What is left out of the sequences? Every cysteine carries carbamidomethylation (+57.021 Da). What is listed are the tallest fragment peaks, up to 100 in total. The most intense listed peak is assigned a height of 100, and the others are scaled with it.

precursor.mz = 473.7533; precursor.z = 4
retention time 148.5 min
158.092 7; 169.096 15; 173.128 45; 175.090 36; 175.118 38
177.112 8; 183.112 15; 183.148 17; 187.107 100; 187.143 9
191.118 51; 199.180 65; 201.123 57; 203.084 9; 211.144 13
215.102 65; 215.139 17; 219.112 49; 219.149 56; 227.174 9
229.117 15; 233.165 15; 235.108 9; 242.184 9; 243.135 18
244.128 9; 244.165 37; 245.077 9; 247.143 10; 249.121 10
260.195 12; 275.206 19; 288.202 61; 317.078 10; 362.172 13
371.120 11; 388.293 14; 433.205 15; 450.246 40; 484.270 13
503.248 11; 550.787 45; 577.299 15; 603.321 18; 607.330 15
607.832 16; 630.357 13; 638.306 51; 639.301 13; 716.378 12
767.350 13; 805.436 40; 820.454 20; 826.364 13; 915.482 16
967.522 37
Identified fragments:
187.107	a2
215.102	b2
275.206	y2
362.172	internal DVF
388.293	y3
433.205	internal DVFA
550.787	y11 2+
607.330	y12 2+
607.832	y12 2+ iso1
716.378	y14 2+
805.436	y8
Putative IDs:
* VDVFAFIGTHSGASDLKK	0.90
Chemical formula: C86H134N22O26; Precursor error: +0.1 ppm; Backbone bonds with an ion: 7 of 17; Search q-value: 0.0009; Source protein: Probable glyceraldehyde-3-phosphate dehydrogenase (PA2323, Q9I1F5); Precursor neutral mass: 1890.984 Da

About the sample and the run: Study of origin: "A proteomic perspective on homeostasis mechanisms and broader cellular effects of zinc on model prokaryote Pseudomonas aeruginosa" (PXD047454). Organism: Pseudomonas aeruginosa PAO1. The digest was prepared with trypsin. Acquisition instrument: Q Exactive.